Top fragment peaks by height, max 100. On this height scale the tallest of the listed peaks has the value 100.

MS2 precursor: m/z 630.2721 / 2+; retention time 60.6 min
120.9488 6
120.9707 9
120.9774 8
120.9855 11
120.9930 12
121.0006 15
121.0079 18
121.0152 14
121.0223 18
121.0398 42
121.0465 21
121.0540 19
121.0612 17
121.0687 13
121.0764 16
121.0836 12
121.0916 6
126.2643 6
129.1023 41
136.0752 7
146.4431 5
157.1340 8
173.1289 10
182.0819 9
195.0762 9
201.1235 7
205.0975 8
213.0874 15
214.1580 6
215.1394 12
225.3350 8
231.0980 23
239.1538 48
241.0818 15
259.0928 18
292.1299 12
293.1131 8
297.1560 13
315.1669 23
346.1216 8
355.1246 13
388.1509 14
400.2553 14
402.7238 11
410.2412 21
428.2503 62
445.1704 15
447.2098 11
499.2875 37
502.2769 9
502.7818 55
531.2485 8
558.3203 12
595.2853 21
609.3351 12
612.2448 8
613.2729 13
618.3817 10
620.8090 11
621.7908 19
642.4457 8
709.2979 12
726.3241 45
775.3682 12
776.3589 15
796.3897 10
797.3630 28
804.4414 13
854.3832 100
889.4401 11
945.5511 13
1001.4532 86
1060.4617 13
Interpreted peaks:
mz,ion
182.0819,y1
595.2853,y4
726.3241,y5
797.3630,y6
854.3832,y7
1001.4532,y8
259.0928,b2
292.1299,y2-H2O
293.1131,y2-NH3
709.2979,y5-NH3
241.0818,b2-H2O
388.1509,b3-H2O
445.1704,b4-H2O
1060.4617,b9-H2O
231.0980,a2
136.0752,imm. Y
Sequences that fit: {"EEFGAMREQY": "99%"}
Mods: none
Calculated mass: 1258.5288 Da
Precursor mass error: +0.6 ppm
Intensity explained: 32%

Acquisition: Species of origin: Homo sapiens. Conditions of this sample: material: primary tumor tissue (colon); clinical group: colorectal adenocarcinoma; extract: HLA class I peptides (W6/32 immunoprecipitation). The peptides were not produced by a protease digestion step. Measurements were performed with Orbitrap Ascend as the instrument.